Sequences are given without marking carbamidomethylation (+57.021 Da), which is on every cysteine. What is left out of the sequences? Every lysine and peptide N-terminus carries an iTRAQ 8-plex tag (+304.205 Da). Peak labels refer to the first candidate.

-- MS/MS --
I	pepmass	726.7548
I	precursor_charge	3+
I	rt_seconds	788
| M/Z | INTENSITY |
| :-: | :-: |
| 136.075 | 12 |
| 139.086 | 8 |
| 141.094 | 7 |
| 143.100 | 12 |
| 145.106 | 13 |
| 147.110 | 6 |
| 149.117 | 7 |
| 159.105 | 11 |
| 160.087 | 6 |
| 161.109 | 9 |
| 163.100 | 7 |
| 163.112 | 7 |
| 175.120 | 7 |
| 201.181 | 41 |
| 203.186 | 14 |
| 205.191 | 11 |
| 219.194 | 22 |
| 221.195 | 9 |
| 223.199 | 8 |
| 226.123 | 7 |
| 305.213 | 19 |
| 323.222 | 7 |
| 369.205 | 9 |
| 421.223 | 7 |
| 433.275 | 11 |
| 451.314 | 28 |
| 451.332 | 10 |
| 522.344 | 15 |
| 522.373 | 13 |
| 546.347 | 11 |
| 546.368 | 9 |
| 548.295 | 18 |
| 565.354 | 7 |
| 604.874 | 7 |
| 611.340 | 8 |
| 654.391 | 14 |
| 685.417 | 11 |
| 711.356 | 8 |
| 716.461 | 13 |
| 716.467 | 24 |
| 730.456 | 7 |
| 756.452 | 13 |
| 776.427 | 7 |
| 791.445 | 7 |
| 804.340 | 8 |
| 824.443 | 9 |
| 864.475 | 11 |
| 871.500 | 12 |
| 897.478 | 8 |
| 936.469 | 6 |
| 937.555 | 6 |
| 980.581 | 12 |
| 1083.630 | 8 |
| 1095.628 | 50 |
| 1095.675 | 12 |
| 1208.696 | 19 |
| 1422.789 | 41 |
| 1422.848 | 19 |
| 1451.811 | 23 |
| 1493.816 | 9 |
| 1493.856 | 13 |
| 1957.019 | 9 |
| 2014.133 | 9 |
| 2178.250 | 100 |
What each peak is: prec (2178.25); b5 (1095.63); b8 (1422.79); y1 (451.31); b6 (1208.70); intact tag (305.21); b7++ (654.39); y4 (756.45); b9 (1493.86); immonium Y (136.08); b4 (980.58); y5 (871.50); b11++ (864.48); y3 (685.42); y7 (1083.63)
Peptide call: KAGDDLVDAYAK
Match probability: 0.99
Alternative assignments: none close
PTMs: only the fixed ones
Molecular formula: C76[13C]21H160N23[15N]3O29
Theoretical neutral mass: 2177.2460 Da
Matched intensity: 41%
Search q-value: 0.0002
Protein match: Serine protease (Ahy_B05g079241, A0A444Z9A2)
Protein's organism: Arachis hypogaea

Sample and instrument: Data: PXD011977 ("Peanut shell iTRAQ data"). The analysed material came from Arachis hypogaea. Proteins were digested with trypsin. Source instrument: TripleTOF 5600.